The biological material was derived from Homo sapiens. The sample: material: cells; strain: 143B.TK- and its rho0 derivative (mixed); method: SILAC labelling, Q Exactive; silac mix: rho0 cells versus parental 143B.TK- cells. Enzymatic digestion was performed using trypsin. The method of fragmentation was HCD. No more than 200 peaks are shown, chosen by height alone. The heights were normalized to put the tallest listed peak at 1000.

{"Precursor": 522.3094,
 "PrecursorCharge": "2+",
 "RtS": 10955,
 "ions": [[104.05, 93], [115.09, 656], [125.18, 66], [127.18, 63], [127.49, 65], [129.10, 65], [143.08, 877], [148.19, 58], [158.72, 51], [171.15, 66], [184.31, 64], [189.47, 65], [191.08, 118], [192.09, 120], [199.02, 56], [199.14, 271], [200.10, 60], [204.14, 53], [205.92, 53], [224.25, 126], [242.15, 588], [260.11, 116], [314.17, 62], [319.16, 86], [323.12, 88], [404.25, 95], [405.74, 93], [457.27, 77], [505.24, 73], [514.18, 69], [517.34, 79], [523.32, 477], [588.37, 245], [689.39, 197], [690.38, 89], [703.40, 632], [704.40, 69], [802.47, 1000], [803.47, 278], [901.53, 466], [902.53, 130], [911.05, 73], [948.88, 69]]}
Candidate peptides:
1. (carb)-VVVDALSGLK - 0.99
Molecular formula: C46H82N12O15
Organism: Homo sapiens
Measured neutral mass: 1042.604 Da
Peaks accounted for: a1 (115.09) | y1-H2O (129.10) | b1 (143.08) | internal VV-CO (171.15) | internal VV (199.14) | b2 (242.15) | internal VVD (314.17) | y4 (404.25) | y5 (517.34) | y6 (588.37) | y7 (703.40) | y7 iso1 (704.40) | y8 (802.47) | y8 iso1 (803.47) | y9 (901.53) | y9 iso1 (902.53)